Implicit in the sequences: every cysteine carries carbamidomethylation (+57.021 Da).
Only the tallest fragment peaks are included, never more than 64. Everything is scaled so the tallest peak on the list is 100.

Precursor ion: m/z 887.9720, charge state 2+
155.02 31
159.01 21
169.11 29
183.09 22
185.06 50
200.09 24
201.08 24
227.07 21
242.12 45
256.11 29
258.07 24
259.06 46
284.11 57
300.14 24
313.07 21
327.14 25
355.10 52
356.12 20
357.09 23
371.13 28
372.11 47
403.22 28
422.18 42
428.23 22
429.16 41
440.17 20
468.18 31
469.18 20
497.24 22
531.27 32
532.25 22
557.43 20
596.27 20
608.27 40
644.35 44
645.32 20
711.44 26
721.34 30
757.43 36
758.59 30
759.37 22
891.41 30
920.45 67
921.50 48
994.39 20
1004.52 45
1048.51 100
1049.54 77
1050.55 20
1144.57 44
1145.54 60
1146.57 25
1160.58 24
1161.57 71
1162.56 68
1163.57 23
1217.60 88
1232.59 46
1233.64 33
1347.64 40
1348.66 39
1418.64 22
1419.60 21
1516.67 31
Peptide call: ATSPADALQYLLQFAR[Label:13C(6)15N(4)], high, 99%
Modifications: a heavy SILAC label on R16
Formula: C74[13C]6H125N17[15N]4O24
Intensity explained: 42%
Protein match: Integrator complex subunit 4 (INTS4, Q96HW7)
Observed mass: 1773.929 Da
Order taken from the database: A1-P4
Marked peaks:
155.02 31 b2-H2O
159.01 21 n/a
169.11 29 n/a
183.09 22 n/a
185.06 50 y1
200.09 24 n/a
201.08 24 n/a
227.07 21 n/a
242.12 45 b3-H2O
256.11 29 y2
258.07 24 n/a
259.06 46 n/a
284.11 57 n/a
300.14 24 n/a
313.07 21 n/a
327.14 25 n/a
355.10 52 n/a
356.12 20 n/a
357.09 23 b4
371.13 28 n/a
372.11 47 n/a
403.22 28 y3
422.18 42 n/a
428.23 22 b5
429.16 41 n/a
440.17 20 n/a
468.18 31 n/a
469.18 20 n/a
497.24 22 n/a
531.27 32 y4
532.25 22 n/a
557.43 20 n/a
596.27 20 b7-H2O
608.27 40 n/a
644.35 44 y5
645.32 20 y5 iso1
711.44 26 n/a
721.34 30 n/a
757.43 36 y6
758.59 30 n/a
759.37 22 n/a
891.41 30 n/a
920.45 67 y7
921.50 48 y7 iso1
994.39 20 n/a
1004.52 45 n/a
1048.51 100 y8
1049.54 77 y8 iso1
1050.55 20 n/a
1144.57 44 n/a
1145.54 60 n/a
1146.57 25 n/a
1160.58 24 n/a
1161.57 71 y9
1162.56 68 n/a
1163.57 23 n/a
1217.60 88 n/a
1232.59 46 y10
1233.64 33 y10 iso1
1347.64 40 y11
1348.66 39 y11 iso1
1418.64 22 y12
1419.60 21 y12 iso1
1516.67 31 n/a

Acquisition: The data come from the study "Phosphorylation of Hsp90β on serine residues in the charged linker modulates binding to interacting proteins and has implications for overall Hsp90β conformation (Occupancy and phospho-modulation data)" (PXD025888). The sample originates from Homo sapiens. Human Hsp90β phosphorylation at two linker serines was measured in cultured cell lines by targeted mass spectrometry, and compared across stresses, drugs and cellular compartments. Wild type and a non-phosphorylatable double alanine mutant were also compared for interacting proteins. Acquisition was done on Orbitrap Fusion. MS2 resolution: low (0.5 m/z tolerance).